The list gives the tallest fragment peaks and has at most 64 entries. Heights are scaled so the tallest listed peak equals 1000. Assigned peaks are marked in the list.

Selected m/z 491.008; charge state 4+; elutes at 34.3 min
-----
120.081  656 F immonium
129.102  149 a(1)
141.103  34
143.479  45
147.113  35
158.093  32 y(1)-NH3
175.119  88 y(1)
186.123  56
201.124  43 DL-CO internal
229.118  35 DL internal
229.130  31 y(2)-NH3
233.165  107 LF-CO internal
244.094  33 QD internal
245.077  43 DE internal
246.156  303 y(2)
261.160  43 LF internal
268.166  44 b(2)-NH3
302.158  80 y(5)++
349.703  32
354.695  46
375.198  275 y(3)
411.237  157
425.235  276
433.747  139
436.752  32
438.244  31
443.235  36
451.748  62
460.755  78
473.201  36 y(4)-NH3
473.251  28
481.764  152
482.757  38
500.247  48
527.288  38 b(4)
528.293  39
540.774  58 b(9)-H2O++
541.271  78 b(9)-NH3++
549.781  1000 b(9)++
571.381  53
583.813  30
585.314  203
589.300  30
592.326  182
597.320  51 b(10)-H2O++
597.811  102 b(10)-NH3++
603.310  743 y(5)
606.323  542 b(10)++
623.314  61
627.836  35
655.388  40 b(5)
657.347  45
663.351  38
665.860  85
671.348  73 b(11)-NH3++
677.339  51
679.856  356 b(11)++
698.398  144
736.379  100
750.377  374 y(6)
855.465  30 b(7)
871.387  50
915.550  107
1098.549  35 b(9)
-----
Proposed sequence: (+57.02)-VKNQKAEQDLFIDEAR
Conf.: 0.45
Competing matches: VK(+57.02)NQKAEQDLFIDEAR, 0.25
Localization is not certain.
Precursor neutral mass: 1960.003 Da

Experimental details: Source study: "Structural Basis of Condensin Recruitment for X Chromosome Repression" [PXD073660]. In terms of species, the sample is from Caenorhabditis elegans. Sample details: treatment: BS3 cross-linking; dose: 0.5 mM BS3; extract: in-gel trypsin digest of cross-linked bands. Digestion was done with trypsin. The spectra were recorded on Orbitrap Ascend.